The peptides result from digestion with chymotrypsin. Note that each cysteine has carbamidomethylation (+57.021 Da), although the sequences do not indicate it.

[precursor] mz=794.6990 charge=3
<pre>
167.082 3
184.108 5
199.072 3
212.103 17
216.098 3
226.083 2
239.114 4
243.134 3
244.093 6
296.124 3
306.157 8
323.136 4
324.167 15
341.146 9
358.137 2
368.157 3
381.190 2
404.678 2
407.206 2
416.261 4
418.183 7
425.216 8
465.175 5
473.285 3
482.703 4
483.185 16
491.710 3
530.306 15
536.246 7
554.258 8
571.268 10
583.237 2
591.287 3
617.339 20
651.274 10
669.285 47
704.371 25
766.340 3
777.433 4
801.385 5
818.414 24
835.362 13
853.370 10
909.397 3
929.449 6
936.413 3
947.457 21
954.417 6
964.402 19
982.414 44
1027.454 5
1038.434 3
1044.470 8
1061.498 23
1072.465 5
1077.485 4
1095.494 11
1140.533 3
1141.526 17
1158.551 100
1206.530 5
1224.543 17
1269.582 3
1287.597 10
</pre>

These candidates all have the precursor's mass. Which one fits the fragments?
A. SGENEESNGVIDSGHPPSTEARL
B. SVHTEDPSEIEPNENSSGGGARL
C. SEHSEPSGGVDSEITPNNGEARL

B fits best.

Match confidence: 99%
Peak annotations: 184.108 int(PN-CO) | 212.103 int(PN) | 216.098 int(NE-CO) | 226.083 int(NE-H2O) | 239.114 int(HT) | 243.134 int(EI) | 244.093 int(NE) | 306.157 b3-H2O | 323.136 int(EPN-H2O) | 324.167 b3 | 341.146 int(EPN) | 358.137 int(NEN) | 368.157 int(HTE) | 407.206 b4-H2O | 416.261 y4 | 418.183 b8-H2O++ | 425.216 b4 | 473.285 y5 | 482.703 b9-H2O++ | 483.185 int(HTED) | 491.710 b9++ | 530.306 y6 | 536.246 b5-H2O | 554.258 b5 | 571.268 y12-NH3++ | 617.339 y7 | 651.274 b6-H2O | 669.285 b6 | 704.371 y8 | 766.340 b7 | 801.385 y9-NH3 | 818.414 y9 | 835.362 b8-H2O | 853.370 b8 | 929.449 y10-H2O | 947.457 y10 | 954.417 a9 | 964.402 b9-H2O | 982.414 b9 | 1044.470 y11-NH3 | 1061.498 y11 | 1077.485 b10-H2O | 1095.494 b10 | 1140.533 y12-H2O | 1141.526 y12-NH3 | 1158.551 y12 | 1206.530 b11-H2O | 1224.543 b11 | 1269.582 y13-H2O | 1287.597 y13